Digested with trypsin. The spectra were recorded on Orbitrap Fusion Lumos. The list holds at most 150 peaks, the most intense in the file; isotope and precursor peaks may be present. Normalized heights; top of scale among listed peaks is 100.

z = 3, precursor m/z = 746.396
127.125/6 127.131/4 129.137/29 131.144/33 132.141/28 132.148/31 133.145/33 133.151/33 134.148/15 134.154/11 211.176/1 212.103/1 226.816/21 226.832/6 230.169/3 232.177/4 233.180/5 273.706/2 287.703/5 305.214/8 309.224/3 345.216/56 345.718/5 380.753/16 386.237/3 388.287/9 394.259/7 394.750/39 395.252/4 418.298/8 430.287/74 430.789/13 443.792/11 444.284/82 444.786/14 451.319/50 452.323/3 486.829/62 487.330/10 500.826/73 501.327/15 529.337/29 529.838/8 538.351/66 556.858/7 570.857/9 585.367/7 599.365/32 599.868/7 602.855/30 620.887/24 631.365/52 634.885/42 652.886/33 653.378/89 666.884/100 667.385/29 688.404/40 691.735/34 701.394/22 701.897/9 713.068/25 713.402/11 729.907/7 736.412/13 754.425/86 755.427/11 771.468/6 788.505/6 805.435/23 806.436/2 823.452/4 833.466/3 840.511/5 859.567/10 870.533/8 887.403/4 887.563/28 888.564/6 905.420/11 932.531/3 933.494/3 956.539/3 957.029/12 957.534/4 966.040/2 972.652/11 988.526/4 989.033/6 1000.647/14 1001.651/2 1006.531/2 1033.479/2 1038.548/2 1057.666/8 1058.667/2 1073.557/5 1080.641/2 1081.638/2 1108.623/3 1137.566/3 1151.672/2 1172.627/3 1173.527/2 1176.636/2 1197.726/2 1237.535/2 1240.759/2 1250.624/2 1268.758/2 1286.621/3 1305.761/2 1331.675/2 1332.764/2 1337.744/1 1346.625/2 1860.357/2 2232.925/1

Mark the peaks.
- 127.125: tag reporter
- 127.131: tag reporter
- 129.137: tag reporter
- 131.144: tag reporter
- 132.141: tag reporter
- 132.148: tag reporter
- 133.145: tag reporter
- 133.151: tag reporter
- 134.148: tag reporter
- 134.154: tag reporter
- 287.703: b2(2+)
- 305.214: whole tag
- 345.216: b3(2+)
- 345.718: b3(2+) 13C
- 386.237: b4-NH3(2+)
- 394.750: b4(2+)
- 395.252: b4(2+) 13C
- 418.298: b1
- 444.284: b5(2+)
- 444.786: b5(2+) 13C
- 451.319: y1
- 452.323: y1 13C
- 500.826: b6(2+)
- 501.327: b6(2+) 13C
- 529.337: b7(2+)
- 529.838: b7(2+) 13C
- 538.351: y2
- 602.855: b8(2+)
- 631.365: b9(2+)
- 653.378: y3
- 666.884: b10(2+)
- 667.385: b10(2+) 13C
- 736.412: y4-H2O
- 754.425: y4
- 755.427: y4 13C
- 771.468: b4-NH3
- 859.567: a5
- 870.533: b5-NH3
- 887.403: y5-H2O
- 887.563: b5
- 888.564: b5 13C
- 905.420: y5
- 972.652: a6
- 1000.647: b6
- 1001.651: b6 13C
- 1033.479: y7
- 1057.666: b7
- 1058.667: b7 13C
- 1197.726: b9-CH4SO
- 1237.535: y9
- 1268.758: b10-CH4SO
- 1286.621: y10-CH4SO
- 1332.764: b10

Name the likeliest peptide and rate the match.
(tmtpro)-LRDVVIGM(ox)GAC(triox)TDSK(tmtpro) [90%]

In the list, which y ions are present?
y1, y2, y3, y4, y5, y7 and y9.

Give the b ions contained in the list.
b1, b2, b3, b4, b5, b6, b7, b8, b9 and b10.